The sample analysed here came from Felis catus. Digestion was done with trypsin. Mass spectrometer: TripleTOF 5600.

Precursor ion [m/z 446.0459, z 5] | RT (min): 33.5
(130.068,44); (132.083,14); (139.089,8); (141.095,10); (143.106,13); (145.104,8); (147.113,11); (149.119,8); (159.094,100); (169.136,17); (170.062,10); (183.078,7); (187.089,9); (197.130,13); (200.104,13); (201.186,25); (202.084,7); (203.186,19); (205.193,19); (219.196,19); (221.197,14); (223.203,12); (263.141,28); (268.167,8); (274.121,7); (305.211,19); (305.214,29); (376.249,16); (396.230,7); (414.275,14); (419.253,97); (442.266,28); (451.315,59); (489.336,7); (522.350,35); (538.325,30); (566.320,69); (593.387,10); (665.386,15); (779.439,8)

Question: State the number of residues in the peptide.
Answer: The peptide is 15 residues long.

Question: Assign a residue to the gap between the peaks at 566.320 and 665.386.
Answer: Subtraction gives 99.066, which matches the residue mass of valine (V) (99.068).

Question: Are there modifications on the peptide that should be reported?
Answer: Yes, report an iTRAQ 8-plex tag on the N-terminus and an iTRAQ 8-plex tag on K15.

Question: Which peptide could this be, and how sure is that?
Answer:
- (+304.21)-NFVNSPVAQADWAAK(+304.21) - 99%

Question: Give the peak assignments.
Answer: y1 = 451.315, y2 = 522.350, y3 = 593.387, b1 = 419.253, b2 = 566.320, b3 = 665.386, b4 = 779.439, a2 = 538.325, intact tag = 305.211